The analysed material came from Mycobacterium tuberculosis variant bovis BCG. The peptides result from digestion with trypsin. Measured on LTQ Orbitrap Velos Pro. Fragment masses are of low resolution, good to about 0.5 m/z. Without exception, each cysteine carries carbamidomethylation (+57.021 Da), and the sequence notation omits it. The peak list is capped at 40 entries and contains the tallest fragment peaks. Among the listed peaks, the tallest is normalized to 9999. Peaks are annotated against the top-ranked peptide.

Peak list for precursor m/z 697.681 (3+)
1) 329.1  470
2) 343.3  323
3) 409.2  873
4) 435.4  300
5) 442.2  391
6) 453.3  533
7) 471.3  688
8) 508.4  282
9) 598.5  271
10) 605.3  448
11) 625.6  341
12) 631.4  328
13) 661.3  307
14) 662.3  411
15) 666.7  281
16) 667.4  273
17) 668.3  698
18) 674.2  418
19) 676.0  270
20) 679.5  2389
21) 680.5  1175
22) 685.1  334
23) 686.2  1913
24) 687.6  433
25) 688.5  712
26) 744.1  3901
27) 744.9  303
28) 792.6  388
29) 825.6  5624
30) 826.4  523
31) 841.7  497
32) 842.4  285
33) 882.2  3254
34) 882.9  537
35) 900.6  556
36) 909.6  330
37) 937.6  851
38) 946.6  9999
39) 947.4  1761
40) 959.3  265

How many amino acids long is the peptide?
The peptide has 18 residues.

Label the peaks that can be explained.
m/z 409.2: y3 +PHR
m/z 508.4: y4 +V
m/z 598.5: y10^2+
m/z 744.1: y13^2+ +GPH
m/z 825.6: y14^2+ +Y
m/z 882.2: y15^2+ +L
m/z 946.6: y16^2+ +E
m/z 329.1: b3 +AQE
m/z 442.2: b4 +L
m/z 605.3: b5 +Y
m/z 662.3: b6 +G
m/z 792.6: b14^2+
m/z 937.6: y16-18^2+

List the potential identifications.
AQELYGPHPAGEFWVPHR
Certainty: 99%

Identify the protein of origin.
Acyltransferase (ERS027646_02175, A0A655AFC1), residues 204 to 221; the same sequence is also encoded elsewhere (other genes: 1).